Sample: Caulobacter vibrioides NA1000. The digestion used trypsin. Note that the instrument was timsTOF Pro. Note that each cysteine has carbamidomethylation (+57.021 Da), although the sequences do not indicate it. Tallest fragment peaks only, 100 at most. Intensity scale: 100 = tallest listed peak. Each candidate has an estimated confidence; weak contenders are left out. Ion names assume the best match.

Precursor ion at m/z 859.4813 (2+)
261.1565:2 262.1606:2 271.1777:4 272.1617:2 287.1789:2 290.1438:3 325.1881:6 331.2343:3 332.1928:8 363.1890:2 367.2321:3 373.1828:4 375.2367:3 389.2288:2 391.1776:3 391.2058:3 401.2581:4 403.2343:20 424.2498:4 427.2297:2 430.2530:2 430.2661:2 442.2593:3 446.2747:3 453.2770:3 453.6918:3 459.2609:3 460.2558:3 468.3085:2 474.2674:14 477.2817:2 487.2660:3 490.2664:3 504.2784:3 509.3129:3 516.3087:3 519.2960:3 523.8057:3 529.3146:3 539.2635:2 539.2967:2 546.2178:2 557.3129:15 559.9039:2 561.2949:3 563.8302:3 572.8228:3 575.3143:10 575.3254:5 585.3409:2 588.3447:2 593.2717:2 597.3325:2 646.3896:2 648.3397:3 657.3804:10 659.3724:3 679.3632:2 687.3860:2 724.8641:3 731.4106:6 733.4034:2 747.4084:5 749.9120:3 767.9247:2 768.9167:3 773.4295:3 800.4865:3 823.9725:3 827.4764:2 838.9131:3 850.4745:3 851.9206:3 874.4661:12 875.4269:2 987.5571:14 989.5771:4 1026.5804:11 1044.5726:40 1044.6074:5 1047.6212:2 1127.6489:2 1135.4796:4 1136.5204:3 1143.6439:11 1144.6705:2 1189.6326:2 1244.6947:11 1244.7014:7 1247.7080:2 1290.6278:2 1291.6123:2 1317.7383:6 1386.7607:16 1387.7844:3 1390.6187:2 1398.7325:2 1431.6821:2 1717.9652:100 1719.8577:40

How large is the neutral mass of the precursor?
It comes to 1716.948 Da, via (m/z − 1.00728) × 2.

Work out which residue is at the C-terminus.
R (arginine).

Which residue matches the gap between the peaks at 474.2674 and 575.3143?
The spacing of 101.0469 matches threonine (T), whose residue mass is 101.0477.

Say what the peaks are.
1044.5726 y9; 403.2343 b4; 1386.7607 y13; 557.3129 b6-H2O; 474.2674 b5; 987.5571 y8; 874.4661 y7; 1026.5804 y9-H2O; 1244.6947 y11; 1143.6439 y10; 575.3143 b6; 332.1928 b3; 731.4106 b8; 375.2367 a4; 773.4295 y6; 850.4745 precursor-H2O 2+; 446.2747 a5; 823.9725 y15 2+; 1398.7325 b14-NH3; 272.1617 ATV internal

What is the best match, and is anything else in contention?
ALFAATVGLTQNDIKR
Estimated confidence: 99%

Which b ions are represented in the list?
b3, b4, b5, b6 and b8.

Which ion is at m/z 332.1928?
m/z 332.1928 corresponds to b3, i.e. the first 3 residues (ALF), charge 1+.